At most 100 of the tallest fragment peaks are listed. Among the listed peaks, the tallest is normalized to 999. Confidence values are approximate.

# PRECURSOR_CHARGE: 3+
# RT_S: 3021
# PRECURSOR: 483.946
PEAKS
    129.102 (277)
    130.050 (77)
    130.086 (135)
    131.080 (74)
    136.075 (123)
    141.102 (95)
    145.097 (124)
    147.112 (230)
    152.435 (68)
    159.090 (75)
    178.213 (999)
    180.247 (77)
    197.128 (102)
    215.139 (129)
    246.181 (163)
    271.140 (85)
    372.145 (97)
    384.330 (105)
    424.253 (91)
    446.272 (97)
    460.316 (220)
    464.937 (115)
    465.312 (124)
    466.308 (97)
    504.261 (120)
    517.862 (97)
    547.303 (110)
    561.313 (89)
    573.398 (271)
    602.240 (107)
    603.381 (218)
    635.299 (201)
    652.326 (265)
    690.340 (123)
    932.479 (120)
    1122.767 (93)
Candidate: RPYSMK[GG]LTIVK
Reliability: 99%
Bond coverage: 6 of 10; Organism: Homo sapiens; Order not shown by the fragments: R1-S4, T8-I9
Peak labels: 147.112 [y1], 246.181 [y2], 460.316 [y4], 573.398 [y5], 504.261 [b4], 635.299 [b5], 129.102 [y1-H2O], 130.086 [y1-NH3], 136.075 [imm Y]

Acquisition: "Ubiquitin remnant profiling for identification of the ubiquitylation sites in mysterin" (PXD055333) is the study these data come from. The sample originates from Homo sapiens. Recorded for this sample: strain: HEK293T; material: cells; genotype: mysterin RING finger mutant (H4014N) overexpression; extract: K-ε-GG ubiquitin remnant peptide enrichment. The protease here was trypsin. Instrument: Orbitrap Fusion Lumos; fragmentation: HCD.